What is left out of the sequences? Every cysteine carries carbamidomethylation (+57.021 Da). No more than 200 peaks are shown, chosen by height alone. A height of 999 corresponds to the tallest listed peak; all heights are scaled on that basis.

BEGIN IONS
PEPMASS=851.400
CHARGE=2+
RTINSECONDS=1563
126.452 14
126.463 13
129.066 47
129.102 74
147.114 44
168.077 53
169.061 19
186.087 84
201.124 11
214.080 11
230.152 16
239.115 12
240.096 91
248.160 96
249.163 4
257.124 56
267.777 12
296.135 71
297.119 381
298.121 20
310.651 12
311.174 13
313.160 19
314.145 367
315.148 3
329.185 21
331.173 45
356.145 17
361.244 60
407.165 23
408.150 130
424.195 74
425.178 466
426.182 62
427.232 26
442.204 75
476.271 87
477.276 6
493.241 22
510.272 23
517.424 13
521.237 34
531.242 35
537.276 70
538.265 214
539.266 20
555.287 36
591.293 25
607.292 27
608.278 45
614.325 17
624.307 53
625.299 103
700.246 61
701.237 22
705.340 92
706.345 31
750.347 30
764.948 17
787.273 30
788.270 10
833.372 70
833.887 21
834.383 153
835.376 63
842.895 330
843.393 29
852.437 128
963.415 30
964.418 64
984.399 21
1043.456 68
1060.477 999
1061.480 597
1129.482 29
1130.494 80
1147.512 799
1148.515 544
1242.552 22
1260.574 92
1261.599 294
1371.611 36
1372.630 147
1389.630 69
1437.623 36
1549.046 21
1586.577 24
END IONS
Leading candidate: QGQQLSPEENDDLTK
Probability correct: 99%
Mods: none
Elemental formula: C69H112N20O30
Calculated mass: 1700.7853 Da
Intensity explained: 72%
Backbone bonds with an ion: 13 of 14
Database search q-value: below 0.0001
Protein: Vacuolar protein sorting-associated protein (SMACR_09548, A0A8S8ZY54)
Position in protein: 361-375
Organism: Sordaria macrospora
Stretches of unproven order: Q1-G2
Identified fragments: 147.11 y1, 248.16 y2, 361.24 y3, 476.27 y4, 591.29 y5, 705.34 y6, 834.38 y7, 963.42 y8, 1060.48 y9, 1147.51 y10, 186.09 b2, 314.15 b3, 442.20 b4, 555.29 b5, 129.10 y1-H2O, 230.15 y2-H2O, 1043.46 y9-NH3, 750.35 y13-NH3++, 168.08 b2-H2O, 169.06 b2-NH3, 296.14 b3-H2O, 297.12 b3-NH3, 424.20 b4-H2O, 425.18 b4-NH3, 537.28 b5-H2O, 538.27 b5-NH3, 624.31 b6-H2O, 625.30 b6-NH3, 201.12 int(LS), 257.12 int(QQ), 356.15 int(PEE), 427.23 int(GQQL), 249.16 y2 isotope, 298.12 b3-NH3 isotope, 315.15 b3 isotope, 426.18 b4-NH3 isotope, 477.28 y4 isotope, 539.27 b5-NH3 isotope, 706.35 y6 isotope, 1061.48 y9 isotope, 1148.52 y10 isotope

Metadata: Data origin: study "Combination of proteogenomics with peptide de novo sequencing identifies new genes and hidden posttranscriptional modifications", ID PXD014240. The sample was taken from Sordaria macrospora. Digestion of the proteins employed trypsin.